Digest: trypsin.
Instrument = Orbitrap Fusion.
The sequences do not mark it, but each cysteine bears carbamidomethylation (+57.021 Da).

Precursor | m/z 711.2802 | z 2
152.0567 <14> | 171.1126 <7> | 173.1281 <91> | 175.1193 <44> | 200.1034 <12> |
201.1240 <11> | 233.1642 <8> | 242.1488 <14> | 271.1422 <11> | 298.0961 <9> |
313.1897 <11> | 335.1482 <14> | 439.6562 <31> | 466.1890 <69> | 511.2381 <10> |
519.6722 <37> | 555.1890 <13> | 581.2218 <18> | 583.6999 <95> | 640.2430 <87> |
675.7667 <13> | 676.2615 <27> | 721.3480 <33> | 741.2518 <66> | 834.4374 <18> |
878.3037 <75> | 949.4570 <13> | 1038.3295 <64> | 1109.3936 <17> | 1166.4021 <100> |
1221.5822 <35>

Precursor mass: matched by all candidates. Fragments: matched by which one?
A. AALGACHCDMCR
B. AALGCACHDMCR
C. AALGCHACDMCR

A; AALGACHCDMCR. The number of matched b and y ions is 16 for A, 13 for B and 12 for C.

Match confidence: 0.99
Annotation: 175.12: y1 +R | 335.15: y2 +C | 466.19: y3 +M | 581.22: y4 +D | 741.25: y5 +C | 878.30: y6 +H | 439.66: y6++ | 1038.33: y7 +C | 519.67: y7++ | 1109.39: y8 +A | 555.19: y8++ | 1166.40: y9 +G | 583.70: y9++ | 640.24: y10++ +L | 675.77: y11++ +A | 313.19: b4 | 171.11: int. LG | 242.15: int. ALG | 298.10: int. CH